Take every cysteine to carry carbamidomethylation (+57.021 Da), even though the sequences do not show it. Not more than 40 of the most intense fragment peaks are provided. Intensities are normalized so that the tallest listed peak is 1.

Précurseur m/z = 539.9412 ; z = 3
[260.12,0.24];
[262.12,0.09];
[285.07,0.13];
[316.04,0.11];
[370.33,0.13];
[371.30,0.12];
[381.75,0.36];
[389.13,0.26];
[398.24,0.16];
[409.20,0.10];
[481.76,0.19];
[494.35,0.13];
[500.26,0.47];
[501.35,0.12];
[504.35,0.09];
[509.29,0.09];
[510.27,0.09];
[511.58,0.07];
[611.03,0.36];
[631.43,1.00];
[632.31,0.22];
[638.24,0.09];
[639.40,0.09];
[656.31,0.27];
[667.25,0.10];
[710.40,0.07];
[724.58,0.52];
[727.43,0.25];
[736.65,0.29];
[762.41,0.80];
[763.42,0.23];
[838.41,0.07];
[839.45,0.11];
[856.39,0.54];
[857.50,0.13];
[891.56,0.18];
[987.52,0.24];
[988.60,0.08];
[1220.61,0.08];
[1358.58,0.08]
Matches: {"GLNIEEAEMLEEIK": "almost certain, 99%"}
Mods: none
Theoretical neutral mass: 1616.7967 Da
Share of listed intensity explained: 91%
From protein: P146 adhesin like-protein, p97 paralog (p146, Q5ZZM3)
Species: Mesomycoplasma hyopneumoniae
Neutral mass: 1616.802 Da
What each peak is: y5 at 631.43, y6 at 762.41, b8 at 856.39, y12++ at 724.58, y4-H2O at 500.26, y6++ at 381.75, y10++ at 611.03, b13++ at 736.65, b6 at 656.31, y3 at 389.13, b7 at 727.43, y2 at 260.12, b9 at 987.52, y6 isotope at 763.42, y5 isotope at 632.31, y8++ at 481.76, y7 at 891.56, b4 at 398.24, b3 at 285.07, b8 isotope at 857.50, b9++ at 494.35, a4 at 370.33, y4-H2O isotope at 501.35, y11++ at 667.25, b5-H2O at 509.29, b6-NH3 at 639.40, b6-H2O at 638.24, y10 at 1220.61, b9 isotope at 988.60, b12 at 1358.58, b7-NH3 at 710.40, b8-H2O at 838.41

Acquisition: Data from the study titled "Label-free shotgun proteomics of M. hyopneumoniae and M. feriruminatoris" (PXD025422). Species in the dataset: Mesomycoplasma hyopneumoniae 232 and Mycoplasma feriruminatoris. Conditions of this sample: strain: 232; material: cells; medium: Hayflick medium without glucose with 0.5% sodium pyruvate; time: 48 h growth. Proteolysis: trypsin. Acquisition: CID on LTQ Orbitrap Velos. Fragment m/z values are accurate only to about 0.5.